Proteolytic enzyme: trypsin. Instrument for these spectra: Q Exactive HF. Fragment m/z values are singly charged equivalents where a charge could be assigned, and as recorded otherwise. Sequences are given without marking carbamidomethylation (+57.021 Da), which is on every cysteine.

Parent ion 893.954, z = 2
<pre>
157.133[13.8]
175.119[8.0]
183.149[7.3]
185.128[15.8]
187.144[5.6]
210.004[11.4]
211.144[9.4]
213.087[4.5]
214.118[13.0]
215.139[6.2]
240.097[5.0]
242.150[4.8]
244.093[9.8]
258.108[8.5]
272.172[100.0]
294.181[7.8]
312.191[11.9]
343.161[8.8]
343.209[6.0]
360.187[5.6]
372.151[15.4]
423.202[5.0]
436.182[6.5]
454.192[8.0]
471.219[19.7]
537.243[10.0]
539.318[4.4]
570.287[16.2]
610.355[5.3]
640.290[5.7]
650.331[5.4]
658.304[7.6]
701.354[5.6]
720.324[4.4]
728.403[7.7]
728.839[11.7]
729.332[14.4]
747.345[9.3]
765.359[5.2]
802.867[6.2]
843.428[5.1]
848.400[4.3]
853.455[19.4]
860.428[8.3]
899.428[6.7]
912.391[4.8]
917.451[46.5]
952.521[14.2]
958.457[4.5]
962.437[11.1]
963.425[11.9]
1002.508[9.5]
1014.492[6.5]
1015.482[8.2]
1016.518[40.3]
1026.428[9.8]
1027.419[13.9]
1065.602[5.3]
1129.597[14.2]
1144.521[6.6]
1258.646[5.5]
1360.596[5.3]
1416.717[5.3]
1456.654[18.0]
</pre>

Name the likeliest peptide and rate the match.
  AIGEGTEIVGLNVM[Oxidation]DPR	near certain

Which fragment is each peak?
a2 (157.133), y1 (175.119), b2 (185.128), int DP (213.087), int NV (214.118), b3 (242.150), int GEG (244.093), y2 (272.172), b7-H2O (640.290), b7 (658.304), y6-H2O (729.332), y6 (747.345), y8-CH4SO (853.455), y7 (860.428), y8 (917.451), y9-CH4SO (952.521), y9 (1016.518), y10-CH4SO (1065.602), y10 (1129.597), y11 (1258.646), y13 (1416.717)

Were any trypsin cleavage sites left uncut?
Missed sites: 0.

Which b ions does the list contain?
b2, b3 and b7.